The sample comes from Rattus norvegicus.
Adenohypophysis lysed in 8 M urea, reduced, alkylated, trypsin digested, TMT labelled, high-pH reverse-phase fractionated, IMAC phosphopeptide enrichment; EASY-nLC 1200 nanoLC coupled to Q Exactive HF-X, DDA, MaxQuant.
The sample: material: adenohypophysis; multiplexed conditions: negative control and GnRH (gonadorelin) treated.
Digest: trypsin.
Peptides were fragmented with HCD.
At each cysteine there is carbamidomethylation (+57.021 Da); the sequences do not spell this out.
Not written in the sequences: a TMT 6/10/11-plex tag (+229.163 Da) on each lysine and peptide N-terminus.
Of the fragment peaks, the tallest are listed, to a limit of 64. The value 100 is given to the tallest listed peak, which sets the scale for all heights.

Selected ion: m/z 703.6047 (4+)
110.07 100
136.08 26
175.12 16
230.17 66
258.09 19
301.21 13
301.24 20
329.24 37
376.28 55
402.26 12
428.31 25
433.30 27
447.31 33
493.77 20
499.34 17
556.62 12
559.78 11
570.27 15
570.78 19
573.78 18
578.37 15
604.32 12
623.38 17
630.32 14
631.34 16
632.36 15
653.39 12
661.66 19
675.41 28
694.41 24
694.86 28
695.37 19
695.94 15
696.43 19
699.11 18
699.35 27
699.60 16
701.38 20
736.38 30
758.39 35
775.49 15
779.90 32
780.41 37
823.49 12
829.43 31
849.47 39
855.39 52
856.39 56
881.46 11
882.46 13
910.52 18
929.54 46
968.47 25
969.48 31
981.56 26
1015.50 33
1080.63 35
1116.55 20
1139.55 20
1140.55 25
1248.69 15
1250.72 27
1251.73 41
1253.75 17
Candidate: YQSAGLHCLELGHTGEAGPQAMVR (near certain)
Modifications: only the fixed ones; Calculated mass: 2810.3795 Da; Intensity explained: 36%; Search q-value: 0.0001; Taxon: Rattus norvegicus; Precursor neutral mass: 2810.390 Da; Order taken from the database: Y1-G5, E10-G12, G15-E16, A17-G18, Q20-V23
Assigned peaks: 175.12 = y1 | 604.32 = y5 | 701.38 = y6 | 829.43 = y8 | 1015.50 = y10 | 1116.55 = y11 | 736.38 = b5 | 849.47 = b6 | 493.77 = b7²⁺ | 573.78 = b8²⁺ | 630.32 = b9²⁺ | 779.90 = b12²⁺ | 661.66 = b16³⁺ | 699.11 = prec-H2O⁴⁺ | 110.07 = Imm-H | 136.08 = Imm-Y | 230.17 = whole tag | 699.35 = prec-H2O⁴⁺ isotope | 699.60 = prec-H2O⁴⁺ 2nd isotope | 780.41 = b12²⁺ isotope